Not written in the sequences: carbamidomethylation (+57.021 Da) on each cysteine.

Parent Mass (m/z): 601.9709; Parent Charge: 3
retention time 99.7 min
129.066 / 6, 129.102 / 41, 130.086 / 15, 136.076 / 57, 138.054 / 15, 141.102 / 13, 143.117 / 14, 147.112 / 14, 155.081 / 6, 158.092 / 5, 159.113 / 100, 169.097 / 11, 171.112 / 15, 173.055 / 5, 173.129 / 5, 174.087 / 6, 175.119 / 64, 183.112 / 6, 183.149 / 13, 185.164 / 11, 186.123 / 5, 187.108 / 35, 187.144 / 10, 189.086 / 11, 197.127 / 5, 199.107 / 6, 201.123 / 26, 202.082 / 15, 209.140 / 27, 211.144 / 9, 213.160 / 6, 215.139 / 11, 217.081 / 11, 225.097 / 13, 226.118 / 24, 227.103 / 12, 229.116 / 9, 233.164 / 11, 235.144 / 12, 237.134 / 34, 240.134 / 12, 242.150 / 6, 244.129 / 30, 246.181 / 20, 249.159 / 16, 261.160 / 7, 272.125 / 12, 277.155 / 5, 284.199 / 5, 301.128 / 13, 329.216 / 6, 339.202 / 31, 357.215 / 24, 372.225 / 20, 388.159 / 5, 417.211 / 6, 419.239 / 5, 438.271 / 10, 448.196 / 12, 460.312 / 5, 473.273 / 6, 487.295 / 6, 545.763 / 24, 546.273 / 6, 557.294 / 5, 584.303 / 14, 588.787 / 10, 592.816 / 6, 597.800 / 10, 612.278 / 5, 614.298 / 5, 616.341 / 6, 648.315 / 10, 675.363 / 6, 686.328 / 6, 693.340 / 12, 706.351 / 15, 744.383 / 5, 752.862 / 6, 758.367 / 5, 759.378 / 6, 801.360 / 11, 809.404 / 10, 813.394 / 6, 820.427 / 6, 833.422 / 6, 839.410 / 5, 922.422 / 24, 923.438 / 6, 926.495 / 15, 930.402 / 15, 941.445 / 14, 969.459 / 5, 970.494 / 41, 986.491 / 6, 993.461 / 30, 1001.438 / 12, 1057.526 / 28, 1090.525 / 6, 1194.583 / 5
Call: SVIFYHSPEQEQIAR
Posterior probability: 99%
Lower-ranked matches: none found
Mods: none
Molecular formula: C81H122N22O25
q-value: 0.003
Neutral mass: 1802.891 Da
Ion assignments:
- a2, 159.113
- y1, 175.119
- imm(Y), 136.076
- y8, 970.494
- b2, 187.108
- y9, 1057.526
- FYH internal, 448.196
- b2-H2O, 169.097
- y10-H2O++, 588.787
- y10++, 597.800
- y13++, 809.404
- y12++, 752.862
- y5, 616.341
- y4, 487.295
- y10, 1194.583
- YHS internal, 388.159
- y1-NH3, 158.092

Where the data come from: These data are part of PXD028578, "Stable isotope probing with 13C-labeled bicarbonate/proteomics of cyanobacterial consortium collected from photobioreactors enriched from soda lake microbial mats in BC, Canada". Taxonomy: Phormidium sp. OSCR. The sample: material: cell pellet; treatment: 13C-bicarbonate (2% 13C); setting: stirred photobioreactor, 16:8 h light:dark. For digestion, trypsin was used. The spectra come from Q Exactive, and fragmentation was by HCD.